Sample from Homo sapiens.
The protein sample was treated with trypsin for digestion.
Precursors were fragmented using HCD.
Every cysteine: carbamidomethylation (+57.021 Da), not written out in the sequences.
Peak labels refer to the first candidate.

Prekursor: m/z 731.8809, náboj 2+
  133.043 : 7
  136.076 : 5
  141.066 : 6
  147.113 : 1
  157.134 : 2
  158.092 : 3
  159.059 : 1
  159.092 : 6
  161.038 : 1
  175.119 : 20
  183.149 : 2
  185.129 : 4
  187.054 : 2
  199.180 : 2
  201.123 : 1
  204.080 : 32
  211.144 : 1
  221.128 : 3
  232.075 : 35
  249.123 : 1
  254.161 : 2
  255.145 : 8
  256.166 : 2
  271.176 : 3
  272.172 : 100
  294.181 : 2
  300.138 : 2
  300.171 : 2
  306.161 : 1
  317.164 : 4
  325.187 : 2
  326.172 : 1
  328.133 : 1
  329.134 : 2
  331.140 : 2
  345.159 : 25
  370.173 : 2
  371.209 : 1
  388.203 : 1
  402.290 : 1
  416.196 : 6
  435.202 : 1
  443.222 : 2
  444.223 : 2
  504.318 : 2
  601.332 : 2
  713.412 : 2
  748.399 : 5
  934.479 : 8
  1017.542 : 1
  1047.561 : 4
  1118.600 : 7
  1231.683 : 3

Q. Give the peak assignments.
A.
y1 +R	175.119
y2 +P	272.172
y5 +TLD	601.332
y6 +F	748.399
y7 +W	934.479
y8 +L	1047.561
y9 +A	1118.600
y10 +I	1231.683
b2 +CA	232.075
b3 +I	345.159
b4 +A	416.196
y1-NH3	158.092
y2-H2O	254.161
y2-NH3	255.145
y3-NH3	370.173
a1	133.043
a2	204.080
a3	317.164
a4	388.203
int. AI-CO	157.134
int. AI	185.129
int. FT-CO	221.128
int. FT	249.123
int. AIA	256.166
int. LW	300.171
int. LDP	326.172
int. ALW	371.209
int. WFT	435.202
Imm-W	159.092

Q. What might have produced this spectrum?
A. CAIALWFTLDPR [0.99]

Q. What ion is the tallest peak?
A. The identity of the m/z 272.172 peak is y2: the last 2 residues (PR), charge 1+.

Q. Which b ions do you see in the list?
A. b2, b3 and b4.